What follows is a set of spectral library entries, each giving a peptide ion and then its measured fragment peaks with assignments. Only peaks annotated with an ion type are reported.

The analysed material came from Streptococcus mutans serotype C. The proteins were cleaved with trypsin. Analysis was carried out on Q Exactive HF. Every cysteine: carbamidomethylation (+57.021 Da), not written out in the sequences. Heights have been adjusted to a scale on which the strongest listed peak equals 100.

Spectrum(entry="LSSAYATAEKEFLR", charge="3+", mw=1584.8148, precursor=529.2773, mz=np.array([120.081, 136.075, 173.129, 175.119, 201.123, 411.225, 497.271, 532.783, 614.321, 692.409, 892.481, 993.527, 1064.562]), intensity=np.array([12, 100, 29, 13, 12, 9, 9, 9, 10, 14, 12, 35, 32]), ion=["Imm-F", "Imm-Y", "a2", "y1", "b2", "y6++", "y8++", "y9++", "y10++", "y5", "y7", "y8", "y9"])
Assignment confidence: almost certain, 99%

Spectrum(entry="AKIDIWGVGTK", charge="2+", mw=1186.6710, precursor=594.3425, mz=np.array([84.081, 86.097, 129.102, 147.112, 200.140, 305.182, 313.223, 461.270, 647.351, 760.430, 875.466, 988.548]), intensity=np.array([35, 23, 100, 4, 28, 6, 6, 15, 15, 6, 22, 28]), ion=["Imm-K-NH3", "Imm-L/I", "y1-H2O", "y1", "b2", "y3", "b3", "y5", "y6", "y7", "y8", "y9"])
Assignment confidence: almost certain, 99%

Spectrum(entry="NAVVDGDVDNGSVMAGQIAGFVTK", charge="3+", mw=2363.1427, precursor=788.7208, mz=np.array([186.087, 201.123, 230.149, 248.161, 257.126, 257.161, 268.130, 285.156, 347.228, 384.223, 387.151, 551.317, 622.356, 735.441, 770.367, 846.469, 885.401, 920.517, 974.517, 991.558, 1122.591, 1125.472]), intensity=np.array([48, 100, 6, 33, 10, 11, 6, 90, 15, 10, 13, 36, 51, 30, 12, 6, 5, 71, 10, 50, 44, 17]), ion=["b2", "VT internal", "y2-H2O", "y2", "AGQ internal", "a3", "b3-NH3", "b3", "y3", "b4", "VDGD internal", "y5", "y6", "y7", "b8", "y8-NH3", "b9", "y9", "y10-NH3", "y10", "y11", "b12-H2O"])
Assignment confidence: almost certain, 99%

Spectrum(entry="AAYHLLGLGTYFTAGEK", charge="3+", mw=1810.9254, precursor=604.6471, mz=np.array([129.102, 130.086, 136.075, 147.113, 333.182, 404.214, 415.207, 443.208, 505.260, 528.294, 556.287, 652.328, 669.368, 726.387, 815.388, 839.477]), intensity=np.array([29, 9, 100, 30, 39, 16, 8, 10, 58, 14, 26, 64, 24, 47, 29, 9]), ion=["y1-H2O", "y1-NH3", "Imm-Y", "y1", "y3", "y4", "a4", "b4", "y5", "a5", "b5", "y6", "b6", "b7", "y7", "b8"])
Assignment confidence: almost certain, 99%

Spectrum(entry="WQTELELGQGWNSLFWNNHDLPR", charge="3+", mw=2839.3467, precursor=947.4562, mz=np.array([201.123, 211.143, 229.118, 243.134, 272.172, 298.118, 315.145, 385.256, 500.283, 751.384, 865.421, 1051.510, 1198.572, 1311.659, 1398.689, 1512.728, 1755.820]), intensity=np.array([53, 41, 63, 23, 50, 70, 53, 73, 24, 20, 57, 78, 100, 24, 46, 52, 19]), ion=["SL internal", "LP internal", "DL internal", "EL internal", "y2", "b2-NH3", "b2", "y3", "y4", "y6", "y7", "y8", "y9", "y10", "y11", "y12", "y14"])
Assignment confidence: almost certain, 99%